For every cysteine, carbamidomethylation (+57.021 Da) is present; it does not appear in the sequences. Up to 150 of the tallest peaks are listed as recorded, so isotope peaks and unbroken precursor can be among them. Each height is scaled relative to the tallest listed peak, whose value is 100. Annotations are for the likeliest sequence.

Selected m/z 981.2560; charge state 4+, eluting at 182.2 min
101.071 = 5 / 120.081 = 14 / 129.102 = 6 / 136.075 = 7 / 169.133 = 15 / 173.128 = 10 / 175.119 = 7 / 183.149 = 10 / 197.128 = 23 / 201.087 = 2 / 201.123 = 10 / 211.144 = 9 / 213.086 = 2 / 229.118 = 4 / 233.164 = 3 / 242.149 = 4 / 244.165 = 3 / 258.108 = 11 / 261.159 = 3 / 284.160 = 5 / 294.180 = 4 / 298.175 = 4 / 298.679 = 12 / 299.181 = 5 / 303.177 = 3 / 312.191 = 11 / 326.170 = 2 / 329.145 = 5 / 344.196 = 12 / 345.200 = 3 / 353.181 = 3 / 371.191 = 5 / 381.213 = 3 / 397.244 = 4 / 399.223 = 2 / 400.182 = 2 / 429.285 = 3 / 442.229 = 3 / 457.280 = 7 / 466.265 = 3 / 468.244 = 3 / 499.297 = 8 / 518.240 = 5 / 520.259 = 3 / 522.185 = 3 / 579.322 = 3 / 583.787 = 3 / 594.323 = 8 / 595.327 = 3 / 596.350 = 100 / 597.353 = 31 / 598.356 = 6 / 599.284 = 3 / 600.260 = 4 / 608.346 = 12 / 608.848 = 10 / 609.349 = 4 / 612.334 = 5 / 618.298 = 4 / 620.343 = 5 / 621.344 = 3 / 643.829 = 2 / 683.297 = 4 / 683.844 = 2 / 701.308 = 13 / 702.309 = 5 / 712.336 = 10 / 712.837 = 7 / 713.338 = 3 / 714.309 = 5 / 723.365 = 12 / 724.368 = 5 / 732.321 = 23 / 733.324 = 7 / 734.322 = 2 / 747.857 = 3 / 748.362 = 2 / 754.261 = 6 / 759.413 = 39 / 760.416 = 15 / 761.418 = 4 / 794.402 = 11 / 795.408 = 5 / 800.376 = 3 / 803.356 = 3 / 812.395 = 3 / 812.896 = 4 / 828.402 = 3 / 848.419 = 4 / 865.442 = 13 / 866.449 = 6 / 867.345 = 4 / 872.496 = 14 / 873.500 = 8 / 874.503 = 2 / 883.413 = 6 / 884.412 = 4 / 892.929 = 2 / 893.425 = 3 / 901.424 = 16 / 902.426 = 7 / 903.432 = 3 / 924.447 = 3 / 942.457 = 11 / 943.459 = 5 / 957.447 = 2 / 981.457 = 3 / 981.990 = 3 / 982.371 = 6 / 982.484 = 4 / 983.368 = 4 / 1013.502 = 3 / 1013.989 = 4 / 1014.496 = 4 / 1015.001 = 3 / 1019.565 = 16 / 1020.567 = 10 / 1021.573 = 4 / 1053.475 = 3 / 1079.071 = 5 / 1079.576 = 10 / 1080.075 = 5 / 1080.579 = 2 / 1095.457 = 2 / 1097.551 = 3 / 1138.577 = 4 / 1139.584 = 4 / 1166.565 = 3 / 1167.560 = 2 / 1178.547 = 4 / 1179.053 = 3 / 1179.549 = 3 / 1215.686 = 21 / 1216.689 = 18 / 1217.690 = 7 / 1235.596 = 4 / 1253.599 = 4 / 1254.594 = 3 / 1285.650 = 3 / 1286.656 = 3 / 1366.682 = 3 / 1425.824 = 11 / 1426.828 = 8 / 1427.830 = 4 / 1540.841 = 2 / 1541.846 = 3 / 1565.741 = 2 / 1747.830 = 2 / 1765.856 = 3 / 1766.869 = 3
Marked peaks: y1 = 175.119; y2 = 303.177; y4 = 499.297; y5 = 596.350; y5(2+) = 298.679; y6 = 759.413; y7 = 872.496; y8 = 1019.565; y10 = 1215.686; y10(2+) = 608.346; y12 = 1425.824; y13 = 1540.841; y19(2+) = 1079.071; b2 = 201.123; b3 = 298.175; b4 = 397.244; b8 = 800.376; b9 = 901.424; b13 = 1253.599; b14 = 1366.682; b18 = 1765.856; y5-NH3 = 579.322; b5-H2O = 466.265; b9-H2O = 883.413; b13-H2O = 1235.596; b18-H2O = 1747.830; a2 = 173.128; internal-VP-CO = 169.133; internal-PL-CO = 183.149; internal-VP = 197.128; internal-EA = 201.087; internal-PL = 211.144; internal-DP = 213.086; internal-FL-CO = 233.164; internal-LQ = 242.149; internal-QE = 258.108; internal-FL = 261.159; internal-PVS = 284.160; internal-PPV = 294.180; internal-PLT = 312.191; internal-DPL = 326.170; internal-QEA = 329.145; internal-PVF = 344.196; internal-PPSA = 353.181; internal-LQE = 371.191; internal-PLTS = 399.223; internal-QEAA = 400.182; internal-ALQE = 442.229; internal-LPVF = 457.280; internal-PPSALQ = 594.323; internal-PVSSND = 600.260; internal-PVFLY = 620.343; immonium Q = 101.071; immonium F = 120.081; immonium Y = 136.075; y5(2+)+i = 299.181; internal-PVF+i = 345.200; internal-PPSALQ+i = 595.327; y5+i = 597.353; y5+2i = 598.356; y10(2+)+i = 608.848; y10(2+)+2i = 609.349; internal-PVFLY+i = 621.344; y6+i = 760.416; y6+2i = 761.418; y7+i = 873.500; y7+2i = 874.503; b9-H2O+i = 884.412; b9+i = 902.426; b9+2i = 903.432; y8+i = 1020.567; y8+2i = 1021.573; y19(2+)+i = 1079.576; y19(2+)+2i = 1080.075; y19(2+)+3i = 1080.579; y10+i = 1216.689; y10+2i = 1217.690; b13+i = 1254.594; y12+i = 1426.828; y12+2i = 1427.830; y13+i = 1541.846; b18+i = 1766.869
Ranking:
* TVPVSSNDTPPSALQEAAPLTSSMDPLPVFLYPPVQR, fairly confident
Molecular formula: C176H277N43O56S | Intensity explained: 69% | Cleavages seen: 18 of 36 | Protein: Pogo transposable element with ZNF domain (POGZ, Q7Z3K3) | Protein positions: 699-735 | Measured neutral mass: 3920.995 Da | Order not fixed by the main ion series: T1-V2, S5-D8, P10-A13, Q15-A18, P19-M24, P26-L27, P28-V29, P34-V35

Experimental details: The sample under study is from Homo sapiens. Protease for the digest: trypsin. Spectra were acquired by HCD fragmentation.